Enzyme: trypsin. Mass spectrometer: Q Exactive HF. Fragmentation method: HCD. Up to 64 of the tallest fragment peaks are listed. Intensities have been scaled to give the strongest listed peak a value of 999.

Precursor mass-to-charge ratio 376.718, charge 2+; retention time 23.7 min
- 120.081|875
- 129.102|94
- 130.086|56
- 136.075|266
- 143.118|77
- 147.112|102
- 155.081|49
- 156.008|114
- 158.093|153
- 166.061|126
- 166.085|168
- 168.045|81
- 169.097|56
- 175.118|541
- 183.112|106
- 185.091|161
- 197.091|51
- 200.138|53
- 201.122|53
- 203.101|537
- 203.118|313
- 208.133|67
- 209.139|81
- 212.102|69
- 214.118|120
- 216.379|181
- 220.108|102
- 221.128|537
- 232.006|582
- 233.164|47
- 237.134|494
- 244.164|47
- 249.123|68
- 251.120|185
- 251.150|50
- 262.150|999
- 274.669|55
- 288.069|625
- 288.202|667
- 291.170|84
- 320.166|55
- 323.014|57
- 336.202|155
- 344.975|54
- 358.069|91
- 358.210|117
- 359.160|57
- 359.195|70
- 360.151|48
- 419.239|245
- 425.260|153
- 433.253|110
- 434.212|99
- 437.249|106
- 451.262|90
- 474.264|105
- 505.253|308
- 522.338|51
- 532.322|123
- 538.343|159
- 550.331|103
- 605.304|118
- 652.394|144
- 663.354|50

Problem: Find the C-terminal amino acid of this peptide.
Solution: Serine (S).

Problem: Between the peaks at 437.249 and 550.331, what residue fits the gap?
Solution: The distance between the peaks is 113.082, which fits the residue mass of leucine or isoleucine (L/I), 113.084.

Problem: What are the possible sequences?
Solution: VHVTLPS
Conf.: 0.95
Not ruled out: -

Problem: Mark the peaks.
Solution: 203.101 [y2], 237.134 [b2], 336.202 [b3], 437.249 [b4], 550.331 [b5], 185.091 [y2-H2O], 419.239 [b4-H2O], 532.322 [b5-H2O], 209.139 [a2], 522.338 [a5]

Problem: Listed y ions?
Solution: y2.

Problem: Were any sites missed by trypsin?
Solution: It has none.

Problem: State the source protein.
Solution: Mucin-2 (Fcgbpl1, E9PVG8), residues 1378 to 1384.

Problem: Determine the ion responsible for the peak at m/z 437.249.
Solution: The peak at m/z 437.249 belongs to b4, i.e. the first 4 residues (VHVT), charge 1+.